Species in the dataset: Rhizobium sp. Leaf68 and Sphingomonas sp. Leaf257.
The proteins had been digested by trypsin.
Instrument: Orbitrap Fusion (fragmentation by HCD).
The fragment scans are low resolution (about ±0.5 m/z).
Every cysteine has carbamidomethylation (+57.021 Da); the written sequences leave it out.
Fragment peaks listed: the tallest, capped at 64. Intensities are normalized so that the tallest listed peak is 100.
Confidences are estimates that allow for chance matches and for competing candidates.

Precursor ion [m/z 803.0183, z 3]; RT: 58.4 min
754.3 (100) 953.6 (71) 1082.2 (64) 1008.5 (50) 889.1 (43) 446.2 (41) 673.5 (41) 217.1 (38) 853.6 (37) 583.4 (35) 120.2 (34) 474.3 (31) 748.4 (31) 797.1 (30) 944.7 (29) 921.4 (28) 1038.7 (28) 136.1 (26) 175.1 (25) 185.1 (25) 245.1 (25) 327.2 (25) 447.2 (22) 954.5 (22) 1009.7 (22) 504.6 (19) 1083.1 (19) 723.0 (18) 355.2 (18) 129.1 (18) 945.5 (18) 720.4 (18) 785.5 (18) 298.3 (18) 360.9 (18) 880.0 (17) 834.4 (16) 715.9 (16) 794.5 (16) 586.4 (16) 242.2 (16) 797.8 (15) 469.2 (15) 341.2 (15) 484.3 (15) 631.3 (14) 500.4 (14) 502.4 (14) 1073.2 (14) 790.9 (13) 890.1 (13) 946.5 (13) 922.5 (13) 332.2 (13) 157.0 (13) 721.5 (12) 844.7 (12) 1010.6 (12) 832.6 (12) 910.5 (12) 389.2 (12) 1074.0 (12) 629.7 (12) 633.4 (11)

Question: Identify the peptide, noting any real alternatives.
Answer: FPSGIEATCVSSYSSNHNMYR 99%

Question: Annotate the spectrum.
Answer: 120.2 immonium F | 136.1 immonium Y | 175.1 y1 | 217.1 a2 | 245.1 b2 | 332.2 b3 | 360.9 y5^2 | 389.2 b4 | 469.2 y3 | 474.3 a5 | 484.3 b5-H2O | 502.4 b5 | 583.4 y4 | 586.4 y9^2 | 631.3 b6 | 673.5 y11^2 | 720.4 y5 | 723.0 y12^2 | 754.3 y20^3 | 785.5 b8-H2O | 797.1 parent-H2O^3 | 834.4 y6 | 844.7 b16^2 or y14-H2O^2 | 853.6 y14^2 | 889.1 y15^2 | 921.4 y7 | 922.5 y7 13C | 953.6 y16^2 | 1008.5 y8 | 1038.7 y18^2 | 1082.2 y19^2

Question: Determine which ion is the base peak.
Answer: The annotation at m/z 754.3 is y20^3, which stands for the last 20 residues (PSGIEATCVSSYSSNHNMYR), charge 3+.

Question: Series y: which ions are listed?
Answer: y1, y3, y4, y5, y6, y7, y8, y9, y11, y12, y14, y15, y16, y18, y19 and y20.